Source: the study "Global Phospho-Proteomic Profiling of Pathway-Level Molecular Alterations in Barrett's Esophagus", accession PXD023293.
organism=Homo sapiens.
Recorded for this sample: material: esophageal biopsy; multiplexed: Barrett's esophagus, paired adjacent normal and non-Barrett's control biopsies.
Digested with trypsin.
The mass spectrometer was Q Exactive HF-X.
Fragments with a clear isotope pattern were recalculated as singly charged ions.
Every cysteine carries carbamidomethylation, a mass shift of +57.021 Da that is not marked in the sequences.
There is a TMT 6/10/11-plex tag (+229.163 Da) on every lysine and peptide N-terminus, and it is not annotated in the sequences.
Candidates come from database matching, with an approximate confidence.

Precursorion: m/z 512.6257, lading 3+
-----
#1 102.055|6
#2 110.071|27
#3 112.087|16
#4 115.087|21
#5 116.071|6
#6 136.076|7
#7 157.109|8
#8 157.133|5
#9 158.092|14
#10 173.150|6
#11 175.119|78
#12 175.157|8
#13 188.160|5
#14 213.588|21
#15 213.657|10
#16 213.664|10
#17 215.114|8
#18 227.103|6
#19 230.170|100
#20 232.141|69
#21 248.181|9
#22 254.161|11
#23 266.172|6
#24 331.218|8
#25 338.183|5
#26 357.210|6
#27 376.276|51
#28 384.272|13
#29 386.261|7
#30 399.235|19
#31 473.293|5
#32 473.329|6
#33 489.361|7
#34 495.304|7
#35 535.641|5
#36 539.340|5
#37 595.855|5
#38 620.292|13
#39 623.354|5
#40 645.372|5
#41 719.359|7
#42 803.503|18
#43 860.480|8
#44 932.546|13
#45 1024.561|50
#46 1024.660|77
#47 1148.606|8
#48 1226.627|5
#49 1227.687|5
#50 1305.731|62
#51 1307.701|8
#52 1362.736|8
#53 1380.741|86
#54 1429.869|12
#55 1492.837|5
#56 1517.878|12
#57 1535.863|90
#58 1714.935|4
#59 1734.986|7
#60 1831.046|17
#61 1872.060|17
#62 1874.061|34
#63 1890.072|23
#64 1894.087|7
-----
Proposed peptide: TCEVIKDGR
Probability: 0.98
Formula: C59[13C]8H116N16[15N]2O20S
Calculated mass: 1534.8543 Da
Precursor mass error: +0.6 ppm
Share of listed intensity explained: 34%
Bond coverage: 5 of 8
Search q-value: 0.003
Observed mass: 1534.855 Da
Ions assigned: 102.055 [Imm-E]; 112.087 [Imm-R-NH3]; 157.109 [y(1)-H2O]; 158.092 [y(1)-NH3]; 175.119 [y(1)]; 215.114 [y(2)-NH3]; 230.170 [cleaved tag]; 232.141 [y(2)]; 331.218 [b(1)]; 620.292 [b(3)]; 719.359 [b(4)]; 1535.863 [precursor]